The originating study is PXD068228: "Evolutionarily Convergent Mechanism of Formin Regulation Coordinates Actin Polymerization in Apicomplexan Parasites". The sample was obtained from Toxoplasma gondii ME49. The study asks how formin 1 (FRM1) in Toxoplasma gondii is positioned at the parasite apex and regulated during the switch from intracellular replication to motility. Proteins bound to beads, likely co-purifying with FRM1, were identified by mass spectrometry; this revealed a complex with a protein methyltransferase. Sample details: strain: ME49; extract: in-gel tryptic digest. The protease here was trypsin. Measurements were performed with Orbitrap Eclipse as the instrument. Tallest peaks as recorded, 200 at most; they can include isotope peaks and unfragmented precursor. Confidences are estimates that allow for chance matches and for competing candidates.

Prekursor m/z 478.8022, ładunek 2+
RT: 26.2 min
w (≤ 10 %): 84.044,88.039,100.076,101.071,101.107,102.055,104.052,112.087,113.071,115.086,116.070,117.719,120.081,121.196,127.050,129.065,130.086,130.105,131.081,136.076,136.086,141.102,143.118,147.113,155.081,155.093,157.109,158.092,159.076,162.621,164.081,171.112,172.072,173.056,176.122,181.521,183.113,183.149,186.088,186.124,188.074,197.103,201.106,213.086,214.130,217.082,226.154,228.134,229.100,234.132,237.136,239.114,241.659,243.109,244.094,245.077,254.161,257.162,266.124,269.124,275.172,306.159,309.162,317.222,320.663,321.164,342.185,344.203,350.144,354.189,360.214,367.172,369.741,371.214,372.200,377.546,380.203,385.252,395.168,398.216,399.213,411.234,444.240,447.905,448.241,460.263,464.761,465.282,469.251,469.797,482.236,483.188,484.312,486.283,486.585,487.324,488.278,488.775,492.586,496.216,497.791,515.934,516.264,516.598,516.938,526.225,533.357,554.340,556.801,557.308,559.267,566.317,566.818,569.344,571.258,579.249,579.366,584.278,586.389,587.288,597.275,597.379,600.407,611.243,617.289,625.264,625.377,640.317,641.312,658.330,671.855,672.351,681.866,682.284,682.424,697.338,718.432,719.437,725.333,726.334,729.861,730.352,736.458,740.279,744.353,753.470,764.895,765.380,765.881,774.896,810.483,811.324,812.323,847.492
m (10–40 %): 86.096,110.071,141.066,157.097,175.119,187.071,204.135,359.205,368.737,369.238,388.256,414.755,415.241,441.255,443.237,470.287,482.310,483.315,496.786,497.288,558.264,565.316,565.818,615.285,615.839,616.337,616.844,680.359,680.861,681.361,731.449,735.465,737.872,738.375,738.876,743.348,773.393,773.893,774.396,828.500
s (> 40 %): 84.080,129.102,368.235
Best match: KPMIVLAGK
ID confidence: 99%
Elemental formula: C44H81N11O10S | Mass error: +1.0 ppm | Cleavages seen: 8 of 8 | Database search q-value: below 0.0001 | Measured neutral mass: 955.590 Da | Order not fixed by the main ion series: none
Marked peaks:
- imm(K-NH3), 84.080
- imm(L/I), 86.096
- a1+, 101.107
- imm(M), 104.052
- y1-H2O+, 129.102
- y1-NH3+, 130.086
- y1-H2O+ 13C, 130.105
- y1+, 147.113
- y2-H2O+, 186.124
- y2+, 204.135
- b2+, 226.154
- y3-H2O+, 257.162
- y3+, 275.172
- internal PMI, 342.185
- internal MIV, 344.203
- b7-H2O++, 368.235
- b7-H2O++ 13C, 368.737
- b7-H2O++ 13C2, 369.238
- b7-H2O++ 13C3, 369.741
- y4+, 388.256
- y8++, 414.755
- internal PMIV, 441.255
- precursor-H2O++, 469.797
- y5+, 487.324
- internal PMIVL, 554.340
- b5+, 569.344
- y6+, 600.407
- internal PMIVLA, 625.377
- y7+, 731.449
- b7-H2O+, 735.465
- b7+, 753.470
- y8+, 828.500